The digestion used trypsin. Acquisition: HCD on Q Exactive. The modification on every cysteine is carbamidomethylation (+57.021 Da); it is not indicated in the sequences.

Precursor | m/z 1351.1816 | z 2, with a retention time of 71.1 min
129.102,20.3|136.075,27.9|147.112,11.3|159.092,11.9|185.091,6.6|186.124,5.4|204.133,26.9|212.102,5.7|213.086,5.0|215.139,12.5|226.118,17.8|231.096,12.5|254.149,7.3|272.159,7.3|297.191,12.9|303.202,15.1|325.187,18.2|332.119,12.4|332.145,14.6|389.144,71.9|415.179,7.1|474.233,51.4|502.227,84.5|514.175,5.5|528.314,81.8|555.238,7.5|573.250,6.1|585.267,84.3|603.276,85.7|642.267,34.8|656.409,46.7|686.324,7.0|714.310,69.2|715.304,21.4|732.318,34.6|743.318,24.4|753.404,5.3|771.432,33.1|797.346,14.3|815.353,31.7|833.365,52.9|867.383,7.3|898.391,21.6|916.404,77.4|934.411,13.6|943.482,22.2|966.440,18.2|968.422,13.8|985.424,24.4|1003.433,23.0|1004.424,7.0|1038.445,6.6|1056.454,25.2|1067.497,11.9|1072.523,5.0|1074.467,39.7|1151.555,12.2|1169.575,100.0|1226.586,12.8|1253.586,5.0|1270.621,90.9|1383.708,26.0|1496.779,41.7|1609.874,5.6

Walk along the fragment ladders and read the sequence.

Precursor record: m/z 1351.1816 | charge 2+ | neutral mass 2700.349 Da.

From the C-terminus, the y series, with water plus one proton (19.018) as its origin:
y1 147.112: +128.094 = K
y2 204.133: +57.021 = G
y3 303.202: +99.069 = V
y ion 528.314: +225.112 = perhaps P + Q (order unknown)
y ion 656.409: +128.095 = K
y ion 771.432: +115.023 = D
y ion 943.482: +172.050 = perhaps D + G (order unknown)
y ion 1072.523: +129.041 = E
y ion 1169.575: +97.052 = P
y ion 1270.621: +101.046 = T
y ion 1383.708: +113.087 = L/I
y ion 1496.779: +113.071 = L/I
y ion 1609.874: +113.095 = L/I
Subtract the last y ion from the whole peptide (MH+): 1091.48 = a gap, left open

The b series goes from the N-terminus, and its starting value is a proton (1.007):
b ion 332.119: +331.112 = a gap, left open
b ion 389.144: +57.025 = G
b ion 502.227: +113.083 = L/I
b ion 603.276: +101.049 = T
b ion 732.318: +129.042 = E
b ion 833.365: +101.047 = T
b ion 934.411: +101.046 = T

Across the two ladders, b 934.411 to the complement of y 1609.874: 158.08 = perhaps A + S, or G + T (order unknown)

Together the steps give <gap 331.112>GLTETT<gap 158.08>LLLTPE<gap 172.050>DK<gap 225.112>VGK, with each open stretch written as its mass. Each L may be isoleucine.

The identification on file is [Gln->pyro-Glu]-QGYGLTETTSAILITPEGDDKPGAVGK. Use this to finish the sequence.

331.112 Da is [Gln->pyro-Glu]-QGY, whose residues add up to 331.117.
158.08 Da is SA, whose residues add up to 158.069.
172.050 Da is GD, whose residues add up to 172.048.
225.112 Da is PGA, whose residues add up to 225.111.
Calculated mass 2700.349 Da; observed 2700.349 Da.

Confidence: 99%
Interpreted peaks:
y1-H2O: 129.102
imm Y: 136.075
y1: 147.112
y2-H2O: 186.124
y2: 204.133
TE-H2O internal: 213.086
LT internal: 215.139
PGA internal: 226.118
TE internal: 231.096
GLT-H2O internal: 254.149
GLT internal: 272.159
y3: 303.202
PGAV internal: 325.187
b3: 332.119
TET internal: 332.145
b4: 389.144
a5: 474.233
b5: 502.227
PEGDD internal: 514.175
y6: 528.314
b6-H2O: 585.267
b6: 603.276
PEGDDK internal: 642.267
y7: 656.409
b7-H2O: 714.310
b7: 732.318
y8: 771.432
b8-H2O: 815.353
b8: 833.365
b9-H2O: 916.404
b9: 934.411
y10: 943.482
b10-H2O: 1003.433
b10-NH3: 1004.424
y11: 1072.523
b11-H2O: 1074.467
y12-H2O: 1151.555
y12: 1169.575
y13-NH3: 1253.586
y13: 1270.621
y14: 1383.708
y15: 1496.779
y16: 1609.874